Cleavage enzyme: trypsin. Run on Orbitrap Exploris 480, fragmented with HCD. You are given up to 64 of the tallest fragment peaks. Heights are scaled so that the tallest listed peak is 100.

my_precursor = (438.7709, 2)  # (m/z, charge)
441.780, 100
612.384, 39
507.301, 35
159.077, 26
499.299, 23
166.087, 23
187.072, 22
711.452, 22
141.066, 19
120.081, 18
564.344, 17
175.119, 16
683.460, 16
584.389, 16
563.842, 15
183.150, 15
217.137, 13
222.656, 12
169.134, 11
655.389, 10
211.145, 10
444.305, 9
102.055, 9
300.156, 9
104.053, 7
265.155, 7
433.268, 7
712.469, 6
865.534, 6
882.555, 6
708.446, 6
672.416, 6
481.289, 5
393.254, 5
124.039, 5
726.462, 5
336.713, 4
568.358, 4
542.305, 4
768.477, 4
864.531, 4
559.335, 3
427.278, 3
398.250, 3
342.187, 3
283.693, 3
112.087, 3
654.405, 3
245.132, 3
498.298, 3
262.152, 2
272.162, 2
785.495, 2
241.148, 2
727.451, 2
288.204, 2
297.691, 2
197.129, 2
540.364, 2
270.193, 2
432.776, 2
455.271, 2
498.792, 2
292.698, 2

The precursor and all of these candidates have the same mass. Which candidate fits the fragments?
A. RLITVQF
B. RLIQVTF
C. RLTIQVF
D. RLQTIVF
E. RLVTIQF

D (RLQTIVF). b and y ions matched in the spectrum: 3 for A, 3 for B, 5 for C, 7 for D and 3 for E.

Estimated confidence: fairly high, 95%
Identified fragments: 112.087 immonium R-NH3; 120.081 immonium F; 166.087 y1; 241.148 b4-H2O^2; 265.155 y2; 270.193 b2; 297.691 b5-H2O^2; 398.250 b3; 481.289 b4-H2O; 499.299 b4; 584.389 a5; 612.384 b5; 683.460 a6; 711.452 b6